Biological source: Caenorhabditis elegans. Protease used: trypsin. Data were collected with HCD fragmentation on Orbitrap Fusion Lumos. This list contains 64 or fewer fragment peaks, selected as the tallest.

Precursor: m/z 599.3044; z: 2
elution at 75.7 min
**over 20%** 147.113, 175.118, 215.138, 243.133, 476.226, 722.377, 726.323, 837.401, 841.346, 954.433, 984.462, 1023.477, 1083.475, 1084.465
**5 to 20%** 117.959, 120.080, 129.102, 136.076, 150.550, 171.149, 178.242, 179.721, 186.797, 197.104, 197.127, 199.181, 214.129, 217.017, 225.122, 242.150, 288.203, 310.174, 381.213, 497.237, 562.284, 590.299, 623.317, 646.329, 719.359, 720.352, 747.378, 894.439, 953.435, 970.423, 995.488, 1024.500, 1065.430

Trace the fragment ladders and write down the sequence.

With m/z 599.3044 and charge 2+, the precursor has a neutral mass of 1196.594 Da.

y-ion ladder, read starting at the C-terminus, from H2O plus a proton (19.018):
y1 175.118: +156.100 = R
y 623.317: +448.199 = an unassigned stretch
y 722.377: +99.060 = V
y 837.401: +115.024 = D
y 984.462: +147.061 = F
From the last y ion to the whole peptide (MH+): 213.14 = a gap (could be G + R, in either order)

The b ions, taken from the N-terminus, build up from a proton (1.007):
b2 214.129: +213.122 = a gap (could be G + R, or N + V, in either order)
b4 476.226: +262.097 = a gap (could be D + F, or M + M, in either order)
b6 646.329: +170.103 = a gap (could be A + V, or G + L/I, in either order)
b7 747.378: +101.049 = T
b8 894.439: +147.061 = F
b9 1023.477: +129.038 = E
From: last b ion; to: whole peptide (MH+ - H2O); difference: 156.11 = R

Between the cleavages of b 646.329 and y 623.317, by the precursor mass: 71.04 = A

From these steps alone: [gap 213.122]FDVATFER.

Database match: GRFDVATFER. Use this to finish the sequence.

213.122 Da is GR, whose residues add up to 213.123.
The peptide's calculated mass is 1196.594 Da.

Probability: 99%
Peaks accounted for:
y1	175.118
y5	623.317
y6	722.377
y7	837.401
y8	984.462
b2	214.129
b4	476.226
b6	646.329
b7	747.378
b8	894.439
b9	1023.477
y9-NH3(2+)	562.284
b2-NH3	197.104
a9	995.488
precursor-H2O(2+)	590.299
immonium F	120.080
Looks chimeric with: IELDTEDAYK (2+, m/z 598.79): y1 147.113, b2 243.133, y2 310.174, y3 381.213, y6 726.323, y8 954.433, y9 1083.475